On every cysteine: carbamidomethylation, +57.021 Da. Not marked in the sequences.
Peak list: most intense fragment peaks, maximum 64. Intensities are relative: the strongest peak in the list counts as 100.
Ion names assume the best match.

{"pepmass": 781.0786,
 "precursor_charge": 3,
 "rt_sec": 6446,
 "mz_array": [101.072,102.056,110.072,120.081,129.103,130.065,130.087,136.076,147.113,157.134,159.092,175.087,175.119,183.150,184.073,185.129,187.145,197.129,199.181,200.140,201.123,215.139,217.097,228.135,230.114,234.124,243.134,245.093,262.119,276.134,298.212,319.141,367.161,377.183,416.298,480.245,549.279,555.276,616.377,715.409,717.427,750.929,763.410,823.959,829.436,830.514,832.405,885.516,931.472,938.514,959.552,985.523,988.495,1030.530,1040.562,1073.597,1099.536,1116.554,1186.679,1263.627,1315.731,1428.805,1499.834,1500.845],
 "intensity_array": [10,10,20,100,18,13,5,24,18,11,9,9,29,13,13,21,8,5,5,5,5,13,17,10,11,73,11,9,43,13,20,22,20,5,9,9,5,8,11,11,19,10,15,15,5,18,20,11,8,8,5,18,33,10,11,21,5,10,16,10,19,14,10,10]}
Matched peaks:
y1 +R: 175.119
y3 +LK: 416.298
y5 +AE: 616.377
y6 +T: 717.427
y7 +L: 830.514
y8 +E: 959.552
y9 +N: 1073.597
y10 +L: 1186.679
y11 +E: 1315.731
y12 +L: 1428.805
y13 +A: 1499.834
y14++ +F: 823.959
y16++ +TQ: 938.514
y18++ +GF: 1040.562
b2 +NF: 262.119
b3 +G: 319.141
y3-NH3++: 200.140
b2-NH3: 245.093
a2: 234.124
internal-AL-CO: 157.134
internal-AL: 185.129
internal-LT-CO: 187.145
internal-LT-H2O: 197.129
internal-LT: 215.139
internal-LN: 228.135
internal-TQ: 230.114
internal-LE: 243.134
internal-QF: 276.134
internal-FTQ: 377.183
immonium Q: 101.072
immonium E: 102.056
immonium F: 120.081
y13 M+1: 1500.845
Proposed peptides:
  NFGFTQFALELNELTAELKR | very high
Mods: none
Chemical formula: C107H165N27O32
Matched intensity: 60%
Bonds covered: 15 of 19
Source protein: Oxysterol-binding protein-related protein 7 (OSBPL7, Q9BZF2)
Residues: 733-752
Precursor neutral mass: 2340.214 Da

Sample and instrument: This sample is of Homo sapiens origin. The sample: material: bladder tissue; method: LC-MS/MS, Q Exactive HF. Digestion: trypsin. The technique used to fragment the peptides was HCD.